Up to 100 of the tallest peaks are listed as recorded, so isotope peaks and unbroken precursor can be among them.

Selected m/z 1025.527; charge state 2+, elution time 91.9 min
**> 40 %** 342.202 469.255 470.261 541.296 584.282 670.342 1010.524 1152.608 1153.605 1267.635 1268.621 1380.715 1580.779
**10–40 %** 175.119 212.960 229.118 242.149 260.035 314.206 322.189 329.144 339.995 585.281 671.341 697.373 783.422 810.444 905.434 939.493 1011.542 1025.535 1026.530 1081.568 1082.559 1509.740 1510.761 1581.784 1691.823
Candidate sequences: {"[Formyl]-TVIQAEIDAAAELIDFFR": "highly likely, 90%"}
PTMs: formylation on the N-terminus
Chemical formula: C93H144N22O30
Intensity explained: 77%
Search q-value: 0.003
Protein match: Delta-1-pyrroline-5-carboxylate dehydrogenase, mitochondrial (ALDH4A1, A7YWE4)
Position in protein: 154-171
Organism: Bos taurus
Observed mass: 2049.039 Da
Stretches of unproven order: T1-V2
Ion assignments: 175.119 y1; 322.189 y2; 469.255 y3; 584.282 y4; 697.373 y5; 810.444 y6; 939.493 y7; 1010.524 y8; 1081.568 y9; 1152.608 y10; 1267.635 y11; 1380.715 y12; 1509.740 y13; 1580.779 y14; 229.118 b2; 342.202 b3; 541.296 b5; 670.342 b6; 783.422 b7; 1691.823 y15-NH3; 314.206 a3; 242.149 int. IQ; 329.144 int. QAE; 585.281 y4 M+1; 671.341 b6 M+1; 1153.605 y10 M+1; 1581.784 y14 M+1

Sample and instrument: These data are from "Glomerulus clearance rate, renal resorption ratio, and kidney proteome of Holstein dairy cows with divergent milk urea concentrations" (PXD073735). The sample was obtained from Bos taurus. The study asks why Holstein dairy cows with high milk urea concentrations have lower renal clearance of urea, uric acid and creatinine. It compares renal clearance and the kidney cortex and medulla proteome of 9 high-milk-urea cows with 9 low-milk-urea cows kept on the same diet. Proteins were proteolysed with trypsin. Measurements were performed with Q Exactive HF as the instrument.